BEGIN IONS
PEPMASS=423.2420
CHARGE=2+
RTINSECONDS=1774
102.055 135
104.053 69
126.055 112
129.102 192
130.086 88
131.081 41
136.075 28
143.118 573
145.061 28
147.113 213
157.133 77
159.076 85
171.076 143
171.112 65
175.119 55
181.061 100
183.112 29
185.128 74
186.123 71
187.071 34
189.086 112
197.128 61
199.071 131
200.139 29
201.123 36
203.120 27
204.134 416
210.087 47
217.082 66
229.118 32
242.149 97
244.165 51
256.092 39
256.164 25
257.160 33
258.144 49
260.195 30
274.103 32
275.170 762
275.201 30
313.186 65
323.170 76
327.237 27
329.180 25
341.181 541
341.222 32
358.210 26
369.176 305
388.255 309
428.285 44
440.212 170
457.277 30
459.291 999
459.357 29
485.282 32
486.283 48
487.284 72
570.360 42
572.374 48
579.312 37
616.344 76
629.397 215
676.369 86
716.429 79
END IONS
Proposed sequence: ESGIAIAGK
Assignment confidence: 99%
Chemical formula: C36H64N10O13
Theoretical neutral mass: 844.4654 Da
Error: +4.7 ppm
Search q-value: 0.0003
Stretches of unproven order: none
Ion assignments: 147.113 y1, 204.134 y2, 275.170 y3, 388.255 y4, 459.291 y5, 572.374 y6, 629.397 y7, 716.429 y8, 217.082 b2, 274.103 b3, 129.102 y1-18, 130.086 y1-17, 186.123 y2-18, 257.160 y3-18, 258.144 y3-17, 199.071 b2-18, 256.092 b3-18, 369.176 b4-18, 440.212 b5-18, 102.055 a1, 189.086 a2, 143.118 internal GI-28, 145.061 internal SG, 157.133 internal IA-28, 171.112 internal GI, 185.128 internal IA, 242.149 internal GIA, 256.164 internal AIA, 313.186 internal AIAG, 329.180 internal SGIA

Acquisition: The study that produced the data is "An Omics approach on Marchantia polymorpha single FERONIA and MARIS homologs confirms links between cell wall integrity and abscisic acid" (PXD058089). Sample species: Marchantia polymorpha. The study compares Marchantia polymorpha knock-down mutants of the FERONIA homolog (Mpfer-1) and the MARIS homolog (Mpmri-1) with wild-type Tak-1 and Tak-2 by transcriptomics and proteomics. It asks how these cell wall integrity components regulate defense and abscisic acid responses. Conditions of this sample: run type: fraction series; material: thallus with rhizoids; pooled conditions: Tak-1, Tak-2, Mpfer-1, Mpmri-1; extract: strong cation exchange fractionation; fraction: SCX fraction 5. Protease: trypsin. Note that the data were acquired on Q Exactive Plus with HCD fragmentation.